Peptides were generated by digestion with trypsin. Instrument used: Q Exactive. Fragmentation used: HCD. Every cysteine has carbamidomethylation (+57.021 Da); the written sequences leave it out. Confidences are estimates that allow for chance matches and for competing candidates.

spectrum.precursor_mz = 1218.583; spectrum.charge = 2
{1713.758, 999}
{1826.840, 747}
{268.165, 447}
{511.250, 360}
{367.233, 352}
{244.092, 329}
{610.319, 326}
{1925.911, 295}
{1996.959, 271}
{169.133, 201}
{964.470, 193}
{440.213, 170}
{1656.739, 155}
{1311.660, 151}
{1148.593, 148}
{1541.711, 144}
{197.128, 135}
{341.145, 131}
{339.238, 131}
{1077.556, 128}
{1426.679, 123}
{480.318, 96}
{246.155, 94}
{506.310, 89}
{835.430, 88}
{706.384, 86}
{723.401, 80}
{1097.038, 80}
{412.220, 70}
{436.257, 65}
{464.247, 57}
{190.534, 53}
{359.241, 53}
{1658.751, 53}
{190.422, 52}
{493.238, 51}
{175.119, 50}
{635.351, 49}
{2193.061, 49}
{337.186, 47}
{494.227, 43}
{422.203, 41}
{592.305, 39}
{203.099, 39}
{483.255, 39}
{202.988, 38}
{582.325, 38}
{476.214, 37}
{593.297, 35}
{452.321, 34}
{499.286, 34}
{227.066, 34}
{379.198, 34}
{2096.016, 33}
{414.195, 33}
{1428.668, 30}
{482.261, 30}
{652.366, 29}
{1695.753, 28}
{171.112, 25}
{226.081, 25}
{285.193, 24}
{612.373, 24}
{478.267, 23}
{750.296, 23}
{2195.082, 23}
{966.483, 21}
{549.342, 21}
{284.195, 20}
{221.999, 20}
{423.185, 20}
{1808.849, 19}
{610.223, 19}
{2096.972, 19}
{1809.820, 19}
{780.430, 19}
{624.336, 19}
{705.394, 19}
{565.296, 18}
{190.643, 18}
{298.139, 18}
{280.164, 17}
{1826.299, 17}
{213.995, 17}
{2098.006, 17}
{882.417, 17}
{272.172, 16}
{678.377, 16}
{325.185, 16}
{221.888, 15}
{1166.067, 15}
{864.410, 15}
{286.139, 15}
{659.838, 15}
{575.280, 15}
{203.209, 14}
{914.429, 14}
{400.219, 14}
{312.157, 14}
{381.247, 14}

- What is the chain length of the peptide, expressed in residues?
  Length: 22 residues.

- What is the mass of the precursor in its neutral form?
  2435.151 Da, calculated as (m/z − 1.00728) × 2.

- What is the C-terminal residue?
  Residue: arginine (R).

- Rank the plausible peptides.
  DQPVAVIGDDDYAIEEAEFIAR, 0.99

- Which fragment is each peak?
  175.119 is y1; 246.155 is y2; 359.241 is y3; 506.310 is y4; 635.351 is y5; 706.384 is y6; 835.430 is y7; 964.470 is y8; 1077.556 is y9; 1148.593 is y10; 1311.660 is y11; 1426.679 is y12; 1541.711 is y13; 1656.739 is y14; 1713.758 is y15; 1826.840 is y16; 1925.911 is y17; 1996.959 is y18; 2096.016 is y19; 2193.061 is y20; 1097.038 is y20++; 244.092 is b2; 341.145 is b3; 440.213 is b4; 511.250 is b5; 610.319 is b6; 723.401 is b7; 780.430 is b8; 1695.753 is y15-H2O; 1809.820 is y16-NH3; 226.081 is b2-H2O; 227.066 is b2-NH3; 422.203 is b4-H2O; 423.185 is b4-NH3; 493.238 is b5-H2O; 494.227 is b5-NH3; 592.305 is b6-H2O; 593.297 is b6-NH3; 705.394 is b7-H2O; 412.220 is a4; 483.255 is a5; 582.325 is a6; 169.133 is PV-CO internal; 171.112 is VA internal; 197.128 is PV internal; 268.165 is PVA internal; 284.195 is AVI internal; 286.139 is IGD internal; 325.185 is QPV internal; 367.233 is PVAV internal; 480.318 is PVAVI internal

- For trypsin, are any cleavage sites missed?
  Missed sites: 0.